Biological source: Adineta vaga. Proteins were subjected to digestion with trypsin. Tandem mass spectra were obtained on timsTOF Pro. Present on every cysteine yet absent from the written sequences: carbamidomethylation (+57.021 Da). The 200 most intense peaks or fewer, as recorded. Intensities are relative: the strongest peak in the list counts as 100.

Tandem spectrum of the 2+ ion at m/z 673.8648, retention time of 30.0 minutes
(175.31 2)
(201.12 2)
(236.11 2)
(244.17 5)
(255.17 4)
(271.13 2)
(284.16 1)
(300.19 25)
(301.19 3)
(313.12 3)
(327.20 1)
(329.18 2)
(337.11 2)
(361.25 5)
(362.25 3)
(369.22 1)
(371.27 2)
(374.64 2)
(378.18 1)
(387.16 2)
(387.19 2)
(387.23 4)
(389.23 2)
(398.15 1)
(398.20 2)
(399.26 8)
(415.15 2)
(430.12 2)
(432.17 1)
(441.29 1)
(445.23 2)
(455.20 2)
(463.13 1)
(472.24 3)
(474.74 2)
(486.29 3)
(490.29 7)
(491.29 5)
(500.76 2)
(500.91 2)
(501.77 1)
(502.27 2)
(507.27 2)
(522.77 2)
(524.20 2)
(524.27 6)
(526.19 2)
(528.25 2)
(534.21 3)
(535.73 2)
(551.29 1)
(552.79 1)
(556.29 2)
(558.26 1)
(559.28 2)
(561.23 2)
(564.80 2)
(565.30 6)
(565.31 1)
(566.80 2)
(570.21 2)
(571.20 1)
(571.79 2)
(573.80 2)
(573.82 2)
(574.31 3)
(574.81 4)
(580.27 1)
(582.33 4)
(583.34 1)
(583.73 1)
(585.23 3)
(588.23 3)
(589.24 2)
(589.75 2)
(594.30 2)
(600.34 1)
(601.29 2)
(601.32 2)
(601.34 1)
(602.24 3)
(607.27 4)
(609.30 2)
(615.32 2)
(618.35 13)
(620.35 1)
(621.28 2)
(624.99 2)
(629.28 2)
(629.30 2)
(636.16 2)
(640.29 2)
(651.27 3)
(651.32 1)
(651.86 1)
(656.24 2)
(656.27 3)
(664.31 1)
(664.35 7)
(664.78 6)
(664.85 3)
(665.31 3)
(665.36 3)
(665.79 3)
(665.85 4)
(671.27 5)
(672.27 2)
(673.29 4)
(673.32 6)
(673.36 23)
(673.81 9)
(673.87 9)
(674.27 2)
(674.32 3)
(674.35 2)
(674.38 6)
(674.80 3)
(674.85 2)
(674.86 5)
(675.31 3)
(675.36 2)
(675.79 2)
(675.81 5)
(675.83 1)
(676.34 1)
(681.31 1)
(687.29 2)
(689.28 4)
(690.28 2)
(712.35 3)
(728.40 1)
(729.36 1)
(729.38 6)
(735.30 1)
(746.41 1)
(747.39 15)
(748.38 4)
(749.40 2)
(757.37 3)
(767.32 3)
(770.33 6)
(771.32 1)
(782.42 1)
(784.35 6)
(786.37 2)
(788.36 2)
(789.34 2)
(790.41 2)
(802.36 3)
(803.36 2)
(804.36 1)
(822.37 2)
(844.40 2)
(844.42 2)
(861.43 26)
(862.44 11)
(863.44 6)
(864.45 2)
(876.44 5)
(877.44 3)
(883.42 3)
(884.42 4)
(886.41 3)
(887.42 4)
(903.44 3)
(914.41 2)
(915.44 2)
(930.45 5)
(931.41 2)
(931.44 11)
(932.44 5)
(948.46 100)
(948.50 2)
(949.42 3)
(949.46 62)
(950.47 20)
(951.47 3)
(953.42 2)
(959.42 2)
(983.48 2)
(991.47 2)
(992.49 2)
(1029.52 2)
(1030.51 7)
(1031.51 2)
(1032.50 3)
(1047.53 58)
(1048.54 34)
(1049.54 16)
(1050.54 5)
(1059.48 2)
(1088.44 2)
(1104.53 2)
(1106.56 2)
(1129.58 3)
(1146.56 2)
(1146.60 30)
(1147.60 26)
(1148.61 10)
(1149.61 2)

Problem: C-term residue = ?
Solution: Residue: lysine (K).

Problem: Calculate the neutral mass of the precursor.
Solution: 1345.715 Da = 2 × (m/z − 1.00728).

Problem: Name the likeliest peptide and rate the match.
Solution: SIVVSNEQETIK (0.99)

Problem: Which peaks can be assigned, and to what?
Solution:
mz,ion
201.12,b2
300.19,b3
361.25,y3
371.27,a4
399.26,b4
472.24,int(QETI)
474.74,y8++
486.29,b5
490.29,y4
524.27,y9++
564.80,y10-H2O++
565.30,y10-NH3++
573.80,y10++
582.33,b6-H2O
600.34,b6
601.32,y5-NH3
618.35,y5
712.35,b7-NH3
729.38,b7
747.39,y6
844.40,y7-NH3
861.43,y7
862.44,y7 M+1
863.44,y7 M+2
930.45,y8-H2O
931.44,y8-NH3
932.44,y8-NH3 M+1
948.46,y8
949.46,y8 M+1
950.47,y8 M+2
951.47,y8 M+3
1029.52,y9-H2O
1030.51,y9-NH3
1047.53,y9
1048.54,y9 M+1
1049.54,y9 M+2
1050.54,y9 M+3
1129.58,y10-NH3
1146.60,y10
1147.60,y10 M+1
1148.61,y10 M+2
1149.61,y10 M+3